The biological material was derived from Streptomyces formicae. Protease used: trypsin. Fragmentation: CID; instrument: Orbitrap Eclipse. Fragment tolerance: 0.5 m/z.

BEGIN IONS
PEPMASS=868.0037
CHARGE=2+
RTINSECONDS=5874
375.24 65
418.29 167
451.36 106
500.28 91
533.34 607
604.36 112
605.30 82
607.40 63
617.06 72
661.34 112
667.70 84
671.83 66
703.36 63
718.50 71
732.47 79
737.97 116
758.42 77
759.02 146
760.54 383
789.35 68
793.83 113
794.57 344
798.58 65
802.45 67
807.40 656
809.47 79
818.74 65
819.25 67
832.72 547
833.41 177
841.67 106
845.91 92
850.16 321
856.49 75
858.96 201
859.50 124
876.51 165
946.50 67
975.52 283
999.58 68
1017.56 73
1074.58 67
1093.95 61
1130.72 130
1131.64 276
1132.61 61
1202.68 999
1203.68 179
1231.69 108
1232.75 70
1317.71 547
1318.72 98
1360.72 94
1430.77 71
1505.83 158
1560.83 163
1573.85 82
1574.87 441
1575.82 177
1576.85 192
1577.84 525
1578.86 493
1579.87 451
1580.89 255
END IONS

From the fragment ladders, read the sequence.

For the precursor at m/z 868.0037 in charge state 2+, the neutral mass is 1733.993 Da.

y ions, from the C-terminus, starting at water plus a proton (19.018):
y ion 375.24: +356.22 = an unassigned stretch
y ion 605.30: +230.06 = perhaps D + D, or E + T, or M + V (order unknown)
y ion 718.50: +113.20 = L/I
y ion 789.35: +70.85 = A
y ion 876.51: +87.16 = S
y ion 975.52: +99.01 = V
y ion 1074.58: +99.06 = V
y ion 1131.64: +57.06 = G
y ion 1202.68: +71.04 = A
y ion 1317.71: +115.03 = D
The gap from the last y ion to the whole peptide (MH+) is 417.29, which corresponds to L/I with the terminal +304.21

b fragments, read from the N-terminus, starting with one proton (1.007):
b1 418.29: +417.28 = L/I with the terminal +304.21
b2 533.34: +115.05 = D
b3 604.36: +71.02 = A
b4 661.34: +56.98 = G
b5 760.54: +99.20 = V
b ion 946.50: +185.96 = perhaps W, or A + D, or E + G, or S + V (order unknown)
b ion 1017.56: +71.06 = A
b ion 1130.72: +113.16 = L/I
b ion 1231.69: +100.97 = T
b ion 1360.72: +129.03 = E
b ion 1560.83: +200.11 = perhaps A + E, or L/I + S, or T + V (order unknown)
From the last b ion up to MH+ less water: 156.16 = R

So far the sequence reads [TMTpro]-LDAGVVSALTE[200.11 Da]R, with masses in place of the unread parts. Leu and Ile weigh the same, so both are written L.

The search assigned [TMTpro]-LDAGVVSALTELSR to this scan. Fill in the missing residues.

Gap 200.11 -> LS (200.116)
Calculated mass 1733.985 Da; observed 1733.993 Da.

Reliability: 99%
Ion assignments: 375.24 y3, 418.29 b1, 533.34 b2, 604.36 b3, 605.30 y5, 661.34 b4, 718.50 y6, 732.47 a5, 760.54 b5, 789.35 y7, 858.96 p-H2O(2+), 876.51 y8, 946.50 b7, 975.52 y9, 999.58 b8-H2O, 1017.56 b8, 1074.58 y10, 1130.72 b9, 1131.64 y11, 1132.61 y11 isotope, 1202.68 y12, 1203.68 y12 isotope, 1231.69 b10, 1232.75 b10 isotope, 1317.71 y13, 1318.72 y13 isotope, 1360.72 b11, 1560.83 b13